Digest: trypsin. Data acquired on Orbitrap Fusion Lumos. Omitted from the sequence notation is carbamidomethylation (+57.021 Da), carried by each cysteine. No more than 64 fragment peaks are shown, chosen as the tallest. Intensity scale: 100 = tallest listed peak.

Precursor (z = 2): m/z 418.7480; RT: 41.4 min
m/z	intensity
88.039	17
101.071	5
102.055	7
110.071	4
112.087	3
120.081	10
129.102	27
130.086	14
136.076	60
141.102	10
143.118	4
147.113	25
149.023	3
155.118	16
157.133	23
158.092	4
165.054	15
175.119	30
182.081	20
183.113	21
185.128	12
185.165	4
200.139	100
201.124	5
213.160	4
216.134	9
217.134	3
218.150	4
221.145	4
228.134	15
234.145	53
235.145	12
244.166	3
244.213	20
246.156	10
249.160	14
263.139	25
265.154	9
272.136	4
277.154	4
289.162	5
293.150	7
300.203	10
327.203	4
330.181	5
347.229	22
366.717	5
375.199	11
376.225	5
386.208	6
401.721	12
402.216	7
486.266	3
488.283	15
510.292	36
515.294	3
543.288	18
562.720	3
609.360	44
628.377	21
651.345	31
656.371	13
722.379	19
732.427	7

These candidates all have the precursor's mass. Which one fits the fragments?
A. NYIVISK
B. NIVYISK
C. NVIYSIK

B
b and y ions matched: 3 for A, 7 for B and 4 for C.

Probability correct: 0.99
Marked peaks: 147.11 y1, 234.15 y2, 347.23 y3, 510.29 y4, 609.36 y5, 228.13 b2, 327.20 b3, 129.10 y1-H2O, 130.09 y1-NH3, 216.13 y2-H2O, 200.14 a2, 183.11 internal-IS-H2O, 185.17 internal-IV-CO, 201.12 internal-IS, 213.16 internal-IV, 235.15 internal-VY-CO, 249.16 internal-YI-CO, 263.14 internal-VY, 277.15 internal-YI, 376.23 internal-IVY, 136.08 Imm-Y
Probable second peptide in the scan: LAYIEAR, charge 2, m/z 418.24; its peaks: 175.12 y1, 185.13 b2, 246.16 y2, 375.20 y3, 488.28 y4, 651.35 y5, 722.38 y6